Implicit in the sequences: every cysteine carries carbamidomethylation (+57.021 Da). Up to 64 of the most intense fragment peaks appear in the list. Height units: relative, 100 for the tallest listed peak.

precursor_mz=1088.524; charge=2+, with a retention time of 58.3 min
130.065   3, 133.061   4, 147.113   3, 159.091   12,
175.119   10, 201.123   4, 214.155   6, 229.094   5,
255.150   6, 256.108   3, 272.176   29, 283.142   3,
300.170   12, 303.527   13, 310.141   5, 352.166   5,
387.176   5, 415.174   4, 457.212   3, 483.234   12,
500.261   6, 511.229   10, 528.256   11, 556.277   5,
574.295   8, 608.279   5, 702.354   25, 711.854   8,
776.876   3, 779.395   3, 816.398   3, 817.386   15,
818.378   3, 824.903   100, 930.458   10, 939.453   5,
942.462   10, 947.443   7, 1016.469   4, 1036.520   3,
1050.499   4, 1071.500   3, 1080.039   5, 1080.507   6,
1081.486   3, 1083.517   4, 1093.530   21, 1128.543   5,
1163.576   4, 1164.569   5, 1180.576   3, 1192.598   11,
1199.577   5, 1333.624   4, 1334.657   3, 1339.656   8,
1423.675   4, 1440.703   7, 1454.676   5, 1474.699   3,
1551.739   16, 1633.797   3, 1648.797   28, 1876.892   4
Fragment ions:
  175.12 y1+
  574.30 y5+
  702.35 y7+
  817.39 y8+
  930.46 y9+
  1093.53 y10+
  1192.60 y11+
  1339.66 y12+
  1454.68 y13+
  1551.74 y14+
  1648.80 y15+
  824.90 y15++
  1876.89 y18+
  300.17 b2+
  528.26 b5+
  1083.52 b10+
  1474.70 b13+
  556.28 y5-H2O+
  816.40 y15-NH3++
  511.23 b5-NH3+
  608.28 b6-NH3+
  272.18 a2+
  500.26 a5+
  229.09 int GGN
  310.14 int PPD
  159.09 immonium W
Shortlist:
  WIGGNPPDFVYIDGAGLNDR [0.99]
Modifications: none
Elemental formula: C99H142N26O30
Intensity explained: 67%
Bond coverage: 12 of 19
Protein match: Extracellular solute-binding protein (KB449_07320, A0ABT6TFN7)
Measured neutral mass: 2175.033 Da
Order not shown by the fragments: W1-I2, G3-N5, G14-A15, G16-D19

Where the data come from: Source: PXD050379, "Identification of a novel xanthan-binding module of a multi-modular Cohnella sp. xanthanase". The sample was obtained from Cohnella sp. Experimental condition: strain: 56 VKM B-36720; genome: JAZDQE000000000; material: culture supernatant (secretome); extract: in-gel tryptic digest. Cleavage enzyme: trypsin. Spectra were acquired by HCD fragmentation; the instrument was Q Exactive HF.